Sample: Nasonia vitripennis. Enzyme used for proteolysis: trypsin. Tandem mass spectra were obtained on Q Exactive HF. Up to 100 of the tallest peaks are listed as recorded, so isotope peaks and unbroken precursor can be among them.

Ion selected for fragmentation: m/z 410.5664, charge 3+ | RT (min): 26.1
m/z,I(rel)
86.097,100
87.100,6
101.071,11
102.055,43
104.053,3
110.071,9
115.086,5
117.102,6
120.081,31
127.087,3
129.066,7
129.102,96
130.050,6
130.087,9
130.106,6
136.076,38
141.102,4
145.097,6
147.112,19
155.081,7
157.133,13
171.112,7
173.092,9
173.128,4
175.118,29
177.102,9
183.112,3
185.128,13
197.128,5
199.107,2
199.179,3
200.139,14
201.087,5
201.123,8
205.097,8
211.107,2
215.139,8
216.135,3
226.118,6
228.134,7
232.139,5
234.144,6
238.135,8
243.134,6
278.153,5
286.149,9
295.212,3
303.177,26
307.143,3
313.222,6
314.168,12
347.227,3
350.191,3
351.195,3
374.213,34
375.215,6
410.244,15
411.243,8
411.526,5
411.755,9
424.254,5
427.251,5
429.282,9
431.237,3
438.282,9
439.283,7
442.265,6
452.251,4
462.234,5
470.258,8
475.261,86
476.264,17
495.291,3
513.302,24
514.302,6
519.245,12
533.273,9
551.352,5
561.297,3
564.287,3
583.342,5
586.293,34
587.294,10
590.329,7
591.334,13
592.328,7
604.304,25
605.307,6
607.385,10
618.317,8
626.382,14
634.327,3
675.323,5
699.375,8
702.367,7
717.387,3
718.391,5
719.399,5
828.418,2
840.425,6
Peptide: AKLAELETAQR (prob. 98%)
Modifications: none; Elemental formula: C52H92N16O18; Calculated monoisotopic mass: 1228.6776 Da; Precursor error: -0.1 ppm; Explained intensity: 54%; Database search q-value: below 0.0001; Neutral mass: 1228.677 Da; Residues the ladder does not order: A1-K2, A4-E5
What each peak is: 175.118 -> y_1 +R, 303.177 -> y_2 +Q, 374.213 -> y_3 +A, 475.261 -> y_4 +T, 238.135 -> y_4 2+, 604.304 -> y_5 +E, 717.387 -> y_6 +L, 200.139 -> b_2 +AK, 313.222 -> b_3 +L, 513.302 -> b_5 +AE, 626.382 -> b_6 +L, 286.149 -> y_2-NH3, 586.293 -> y_5-H2O, 699.375 -> y_6-H2O, 350.191 -> y_6-H2O 2+, 828.418 -> y_7-H2O, 183.112 -> b_2-NH3, 295.212 -> b_3-H2O, 495.291 -> b_5-H2O, 145.097 -> int. TA-CO, 155.081 -> int. TA-H2O, 157.133 -> int. LA-CO, 173.092 -> int. TA, 185.128 -> int. LA, 201.087 -> int. AE, 215.139 -> int. EL-CO, 243.134 -> int. EL, 314.168 -> int. LAE, 427.251 -> int. LAEL, 442.265 -> int. KLAE, 86.097 -> L/I immonium, 101.071 -> Q immonium, 102.055 -> E immonium, 87.100 -> L/I immonium isotope, 375.215 -> y_3 isotope, 476.264 -> y_4 isotope, 514.302 -> b_5 isotope, 587.294 -> y_5-H2O isotope, 605.307 -> y_5 isotope